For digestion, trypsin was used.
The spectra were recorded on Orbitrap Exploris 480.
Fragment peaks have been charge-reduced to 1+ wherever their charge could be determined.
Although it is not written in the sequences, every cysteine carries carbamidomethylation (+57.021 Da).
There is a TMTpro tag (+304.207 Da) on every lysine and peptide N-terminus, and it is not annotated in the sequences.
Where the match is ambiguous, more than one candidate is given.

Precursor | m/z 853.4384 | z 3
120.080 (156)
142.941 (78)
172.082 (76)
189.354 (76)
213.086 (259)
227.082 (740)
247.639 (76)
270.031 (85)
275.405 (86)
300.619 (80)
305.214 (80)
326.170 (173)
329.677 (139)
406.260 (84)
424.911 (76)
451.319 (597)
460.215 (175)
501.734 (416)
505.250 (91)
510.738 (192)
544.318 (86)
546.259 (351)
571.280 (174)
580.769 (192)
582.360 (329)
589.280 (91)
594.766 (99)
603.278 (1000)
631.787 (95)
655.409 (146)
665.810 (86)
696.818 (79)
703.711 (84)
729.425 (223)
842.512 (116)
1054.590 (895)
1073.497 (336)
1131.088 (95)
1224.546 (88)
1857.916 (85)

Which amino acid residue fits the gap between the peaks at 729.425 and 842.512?
Taking the difference yields 113.087, in agreement with leucine or isoleucine (L/I), residue mass 113.084.

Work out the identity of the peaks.
- y1, 451.319
- y2, 582.360
- y3, 729.425
- y4, 842.512
- y6, 1054.590
- b1, 406.260
- b3^2+, 329.677
- b5^2+, 460.215
- b6^2+, 510.738
- b7^2+, 546.259
- b8^2+, 603.278
- b6-H2O^2+, 501.734
- b7-H2O, 1073.497
- b8-NH3^2+, 594.766
- internal PD, 213.086
- internal IPD, 326.170
- Imm-F, 120.080
- cleaved tag, 305.214

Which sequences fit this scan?
THDM(ox)NTANWIPDLFMK - almost certain

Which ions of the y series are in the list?
y1, y2, y3, y4 and y6.